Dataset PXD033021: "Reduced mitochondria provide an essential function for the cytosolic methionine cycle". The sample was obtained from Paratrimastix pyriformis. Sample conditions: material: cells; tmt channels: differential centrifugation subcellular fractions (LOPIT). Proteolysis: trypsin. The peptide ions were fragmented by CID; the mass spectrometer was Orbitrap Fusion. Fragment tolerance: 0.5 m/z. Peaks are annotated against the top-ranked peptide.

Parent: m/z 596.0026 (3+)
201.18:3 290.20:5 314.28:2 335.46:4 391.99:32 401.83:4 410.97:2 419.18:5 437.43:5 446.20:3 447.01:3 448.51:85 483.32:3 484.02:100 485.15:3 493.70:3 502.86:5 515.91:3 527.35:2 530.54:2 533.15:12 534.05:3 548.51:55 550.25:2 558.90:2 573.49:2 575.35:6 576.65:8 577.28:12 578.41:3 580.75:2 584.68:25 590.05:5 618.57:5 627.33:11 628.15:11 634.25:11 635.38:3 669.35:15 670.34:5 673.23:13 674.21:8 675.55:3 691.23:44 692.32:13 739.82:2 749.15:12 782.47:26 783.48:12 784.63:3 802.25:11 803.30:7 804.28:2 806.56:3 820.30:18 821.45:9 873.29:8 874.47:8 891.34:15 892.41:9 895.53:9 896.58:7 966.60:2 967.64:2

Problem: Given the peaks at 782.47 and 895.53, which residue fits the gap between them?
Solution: The gap is 113.06, which matches leucine or isoleucine (L/I), residue mass 113.08.

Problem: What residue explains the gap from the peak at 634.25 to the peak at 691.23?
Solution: Observed 56.98, residue mass 57.02, matched to glycine (G).

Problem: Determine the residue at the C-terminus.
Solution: Arginine (R)

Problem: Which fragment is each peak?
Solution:
290.20: y2 +DR
419.18: y3 +E
533.15: y4 +N
634.25: y5 +T
691.23: y6 +G
820.30: y7 +E
891.34: y8 +A
446.20: y8 2+
502.86: y9 2+ +L
527.35: b3 +(tmt)-ILA
669.35: b5 +AA
782.47: b6 +L
391.99: b6 2+
895.53: b7 +L
448.51: b7 2+
966.60: b8 +A
484.02: b8 2+
548.51: b9 2+ +E
577.28: b10 2+ +G
627.33: b11 2+ +T
749.15: b13 2+ +NE
806.56: b14 2+ +D
673.23: y6-H2O
802.25: y7-H2O
873.29: y8-H2O
534.05: y4 isotope
635.38: y5 isotope
670.34: b5 isotope
692.32: y6 isotope
783.48: b6 isotope
821.45: y7 isotope
892.41: y8 isotope

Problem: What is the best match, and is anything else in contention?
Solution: (tmt)-ILAAALLAEGTNEDR, 0.99